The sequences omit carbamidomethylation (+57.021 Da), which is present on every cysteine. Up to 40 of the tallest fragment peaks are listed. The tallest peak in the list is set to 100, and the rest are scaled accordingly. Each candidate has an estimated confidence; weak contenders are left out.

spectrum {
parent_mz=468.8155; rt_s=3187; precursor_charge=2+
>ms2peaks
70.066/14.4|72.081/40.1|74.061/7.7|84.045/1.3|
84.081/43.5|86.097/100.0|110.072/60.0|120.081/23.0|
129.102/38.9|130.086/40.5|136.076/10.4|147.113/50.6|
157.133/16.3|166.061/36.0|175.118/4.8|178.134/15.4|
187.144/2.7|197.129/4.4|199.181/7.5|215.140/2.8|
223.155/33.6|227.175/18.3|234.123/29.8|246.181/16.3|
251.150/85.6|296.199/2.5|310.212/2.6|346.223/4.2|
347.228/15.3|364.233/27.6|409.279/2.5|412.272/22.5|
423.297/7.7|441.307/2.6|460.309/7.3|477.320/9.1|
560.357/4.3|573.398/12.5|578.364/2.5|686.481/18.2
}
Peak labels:
m/z 147.113: y(1)
m/z 246.181: y(2)
m/z 347.228: y(3)
m/z 460.309: y(4)
m/z 573.398: y(5)
m/z 686.481: y(6)
m/z 412.272: y(7)^2+
m/z 251.150: b(2)
m/z 364.233: b(3)
m/z 477.320: b(4)
m/z 129.102: y(1)-H2O
m/z 130.086: y(1)-NH3
m/z 223.155: a(2)
m/z 187.144: int(LT-CO)
m/z 197.129: int(LT-H2O)
m/z 199.181: int(LL-CO)
m/z 215.140: int(LT)
m/z 227.175: int(LL)
m/z 441.307: int(LLLT)
m/z 72.081: imm V
m/z 74.061: imm T
m/z 84.081: imm K-NH3
m/z 86.097: imm L/I
m/z 110.072: imm H
First choice: LHLLLTVK
Certainty: high, 99%
Mods: none; Molecular formula: C45H81N11O10; Cleavages seen: 7 of 7; Precursor neutral mass: 935.616 Da; Residues the ladder does not order: none

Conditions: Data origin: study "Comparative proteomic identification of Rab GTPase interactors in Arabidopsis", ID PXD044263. Taxonomy: Arabidopsis thaliana. Recorded for this sample: strain: Col-0; material: roots; treatment: naphthyl acetic acid; dose: 5 µM; time: 3 days after treatment (17 days growth); medium: 0.3x Murashige and Skoog, 1% sucrose, liquid; extract: anti-GFP co-immunoprecipitation of crosslinked microsomes. The protease here was trypsin. MS instrument: Q Exactive.